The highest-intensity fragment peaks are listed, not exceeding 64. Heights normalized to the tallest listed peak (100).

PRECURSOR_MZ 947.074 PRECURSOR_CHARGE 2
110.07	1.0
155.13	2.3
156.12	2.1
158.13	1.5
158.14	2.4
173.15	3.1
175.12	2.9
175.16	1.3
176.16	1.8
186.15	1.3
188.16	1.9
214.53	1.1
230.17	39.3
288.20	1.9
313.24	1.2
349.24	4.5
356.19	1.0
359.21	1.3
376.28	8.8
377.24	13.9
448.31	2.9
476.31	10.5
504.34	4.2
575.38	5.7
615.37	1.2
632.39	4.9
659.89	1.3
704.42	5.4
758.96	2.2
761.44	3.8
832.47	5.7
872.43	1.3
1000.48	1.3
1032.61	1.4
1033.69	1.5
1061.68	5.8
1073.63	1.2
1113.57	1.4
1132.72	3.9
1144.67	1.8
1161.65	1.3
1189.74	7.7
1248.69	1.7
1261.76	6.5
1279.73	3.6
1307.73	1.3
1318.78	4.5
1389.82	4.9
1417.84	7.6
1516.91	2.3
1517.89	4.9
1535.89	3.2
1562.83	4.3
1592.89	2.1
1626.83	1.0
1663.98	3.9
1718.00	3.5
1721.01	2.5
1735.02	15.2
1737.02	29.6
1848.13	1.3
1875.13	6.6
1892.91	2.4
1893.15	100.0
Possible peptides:
#1 (+229.16)-FVVEK(+229.16)AEQQK(+229.16) 0.99
PTMs: a TMT 6/10/11-plex tag on the N-terminus, a TMT 6/10/11-plex tag on K5 and a TMT 6/10/11-plex tag on K10; Chemical formula: C78[13C]12H148N17[15N]3O23; Calculated mass: 1892.1340 Da; Source protein: Prohibitin 1 (PHB1, P35232); Residues: 198-207; Organism: Homo sapiens; Order not shown by the fragments: none
Identified fragments:
- 230.17: whole tag
- 349.24: a1
- 376.28: y1
- 377.24: b1
- 448.31: a2
- 476.31: b2
- 504.34: y2
- 575.38: b3
- 615.37: y3-NH3
- 632.39: y3
- 659.89: y7 2+
- 704.42: b4
- 758.96: y9 2+
- 761.44: y4
- 832.47: y5
- 1033.69: a5
- 1061.68: b5
- 1132.72: b6
- 1189.74: y6
- 1261.76: b7
- 1318.78: y7
- 1389.82: b8
- 1417.84: y8
- 1516.91: y9
- 1517.89: b9
- 1893.15: p

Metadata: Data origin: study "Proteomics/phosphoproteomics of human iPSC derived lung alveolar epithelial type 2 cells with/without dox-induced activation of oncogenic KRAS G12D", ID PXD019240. The sample was prepared from Homo sapiens. The sample: strain: iPSC line with NKX2-1 GFP and SFTPC tdTomato reporters; material: iPSC-derived alveolar epithelial type 2 cells; genotype: doxycycline-inducible KRAS G12D in AAVS1; extract: whole proteome; tmt mix: doxycycline vs vehicle. Peptides were generated by digestion with trypsin. Tandem mass spectra were obtained on Q Exactive HF-X. The peak lists were processed by MaxQuant, which moves fragments of known charge to their 1+ m/z.